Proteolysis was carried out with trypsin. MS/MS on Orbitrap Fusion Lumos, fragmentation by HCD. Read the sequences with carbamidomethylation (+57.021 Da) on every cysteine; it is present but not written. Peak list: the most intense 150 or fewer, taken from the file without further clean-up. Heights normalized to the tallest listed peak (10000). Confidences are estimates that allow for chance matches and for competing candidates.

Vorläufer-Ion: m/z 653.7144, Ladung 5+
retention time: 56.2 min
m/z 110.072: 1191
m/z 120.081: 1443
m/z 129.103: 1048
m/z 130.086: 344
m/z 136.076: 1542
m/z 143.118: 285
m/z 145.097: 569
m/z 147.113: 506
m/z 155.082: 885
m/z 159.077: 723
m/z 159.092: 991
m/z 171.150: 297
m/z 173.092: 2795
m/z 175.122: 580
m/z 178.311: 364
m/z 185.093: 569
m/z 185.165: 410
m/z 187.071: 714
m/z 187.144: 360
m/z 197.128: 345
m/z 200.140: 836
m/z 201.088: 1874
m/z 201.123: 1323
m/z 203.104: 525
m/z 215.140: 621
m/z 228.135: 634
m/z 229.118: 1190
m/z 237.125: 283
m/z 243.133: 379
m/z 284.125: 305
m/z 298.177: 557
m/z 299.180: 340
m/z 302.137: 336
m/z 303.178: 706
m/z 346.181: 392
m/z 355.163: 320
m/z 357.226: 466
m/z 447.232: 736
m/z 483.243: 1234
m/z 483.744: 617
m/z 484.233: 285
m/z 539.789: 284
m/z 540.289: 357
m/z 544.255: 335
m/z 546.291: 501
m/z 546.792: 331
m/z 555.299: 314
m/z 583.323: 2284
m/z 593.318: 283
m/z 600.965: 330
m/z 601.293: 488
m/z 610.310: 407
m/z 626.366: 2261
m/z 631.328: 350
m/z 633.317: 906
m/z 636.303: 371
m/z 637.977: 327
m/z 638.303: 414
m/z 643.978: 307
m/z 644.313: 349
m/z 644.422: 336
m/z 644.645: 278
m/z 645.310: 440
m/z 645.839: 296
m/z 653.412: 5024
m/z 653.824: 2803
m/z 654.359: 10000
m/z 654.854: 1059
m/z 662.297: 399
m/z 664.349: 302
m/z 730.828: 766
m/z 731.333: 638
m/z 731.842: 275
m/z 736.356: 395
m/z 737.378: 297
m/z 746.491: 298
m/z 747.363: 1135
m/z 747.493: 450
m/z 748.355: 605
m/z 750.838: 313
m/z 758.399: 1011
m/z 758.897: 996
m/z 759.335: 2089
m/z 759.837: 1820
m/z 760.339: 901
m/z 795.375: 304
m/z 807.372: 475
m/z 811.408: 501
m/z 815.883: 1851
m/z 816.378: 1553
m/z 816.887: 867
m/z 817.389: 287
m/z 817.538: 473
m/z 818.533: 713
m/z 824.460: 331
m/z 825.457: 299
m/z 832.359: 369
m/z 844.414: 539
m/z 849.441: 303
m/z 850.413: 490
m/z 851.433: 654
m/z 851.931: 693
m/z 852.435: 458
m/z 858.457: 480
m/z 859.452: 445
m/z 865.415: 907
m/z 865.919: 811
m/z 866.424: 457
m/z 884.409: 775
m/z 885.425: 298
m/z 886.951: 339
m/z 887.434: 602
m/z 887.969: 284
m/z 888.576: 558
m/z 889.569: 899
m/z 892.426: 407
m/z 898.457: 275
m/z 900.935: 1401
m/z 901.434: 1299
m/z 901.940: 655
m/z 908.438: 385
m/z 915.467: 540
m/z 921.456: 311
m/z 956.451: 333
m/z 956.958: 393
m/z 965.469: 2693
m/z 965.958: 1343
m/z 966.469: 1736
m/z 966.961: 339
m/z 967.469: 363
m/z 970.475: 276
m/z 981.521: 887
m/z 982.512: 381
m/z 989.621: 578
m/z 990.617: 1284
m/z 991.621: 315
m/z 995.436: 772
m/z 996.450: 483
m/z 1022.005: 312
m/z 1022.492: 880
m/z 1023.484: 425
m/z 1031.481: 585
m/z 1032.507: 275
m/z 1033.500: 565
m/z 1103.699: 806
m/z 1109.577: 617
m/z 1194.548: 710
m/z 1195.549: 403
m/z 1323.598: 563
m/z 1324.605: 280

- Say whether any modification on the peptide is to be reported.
  No.

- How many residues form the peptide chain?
  A total of 28 residues.

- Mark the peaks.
  - imm H, 110.072
- imm F, 120.081
- imm Y, 136.076
- int TG, 159.077
- imm W, 159.092
- a2, 173.092
- y1, 175.122
- int LN-CO, 200.140
- b2, 201.088
- int IE-CO, 215.140
- int LN, 228.135
- int IE, 243.133
- b3-H2O, 284.125
- b3, 302.137
- y3, 346.181
- b4-H2O, 355.163
- y4, 447.232
- y13+++, 544.255
- y15+++, 600.965
- y5, 633.317
- y16+++, 643.978
- y16+++ isotope, 644.313
- y16+++ 2nd isotope, 644.645
- y10++, 662.297
- y11++, 730.828
- y11++ isotope, 731.333
- y6, 747.363
- y12-NH3++, 750.838
- y12++, 759.335
- y12++ isotope, 759.837
- y12++ 2nd isotope, 760.339
- y13-NH3++, 807.372
- y13++, 815.883
- y13++ isotope, 816.378
- precursor++++, 816.887
- b8, 832.359
- y14++, 865.415
- y14++ isotope, 865.919
- y14++ 2nd isotope, 866.424
- y7, 884.409
- y15-NH3++, 892.426
- y15++, 900.935
- y15++ isotope, 901.434
- y15++ 2nd isotope, 901.940
- y16-H2O++, 956.451
- y16-H2O++ isotope, 956.958
- y16++, 965.469
- b9, 995.436
- y17++, 1022.005
- y8, 1031.481
- y9, 1194.548
- y9 isotope, 1195.549
- y10, 1323.598
- y10 isotope, 1324.605

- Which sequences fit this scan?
  1. AETATDKDYLNIEAVIGHEYFHNWTGNR: very strong

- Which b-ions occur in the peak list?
  b2, b3, b8 and b9.

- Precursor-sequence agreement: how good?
  Taking 653.7127 as the calculated m/z, the error equals +2.6 ppm.